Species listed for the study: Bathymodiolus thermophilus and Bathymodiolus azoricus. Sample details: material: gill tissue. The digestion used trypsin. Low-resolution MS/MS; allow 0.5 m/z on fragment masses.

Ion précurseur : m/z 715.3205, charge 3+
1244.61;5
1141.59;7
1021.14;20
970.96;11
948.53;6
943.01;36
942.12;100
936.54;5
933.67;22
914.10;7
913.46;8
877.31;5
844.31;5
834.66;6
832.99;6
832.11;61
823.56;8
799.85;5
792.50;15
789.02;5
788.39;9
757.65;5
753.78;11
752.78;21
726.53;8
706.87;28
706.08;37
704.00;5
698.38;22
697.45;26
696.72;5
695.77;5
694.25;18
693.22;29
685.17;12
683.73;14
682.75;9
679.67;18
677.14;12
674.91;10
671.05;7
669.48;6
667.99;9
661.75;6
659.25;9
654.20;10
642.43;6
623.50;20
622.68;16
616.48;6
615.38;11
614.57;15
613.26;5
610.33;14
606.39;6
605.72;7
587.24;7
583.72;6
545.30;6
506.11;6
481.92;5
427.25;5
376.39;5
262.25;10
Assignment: NM(ox)GYSAFGQHSGVVSETSNR, probability 0.99
Molecular formula: C88H134N28O33S
Precursor error: +0.4 ppm
Bond coverage: 11 of 19
Precursor neutral mass: 2142.940 Da
Fragment matches: y5 (606.39); y6 (693.22); y7 (792.50); y9 (948.53); y13 2+ (679.67); y14 2+ (752.78); y15 2+ (788.39); y16 2+ (832.11); y17 2+ (913.46); y18 2+ (942.12); b2 (262.25); b8 (844.31); b13 2+ (677.14); b14 2+ (726.53); b13-H2O 2+ (667.99)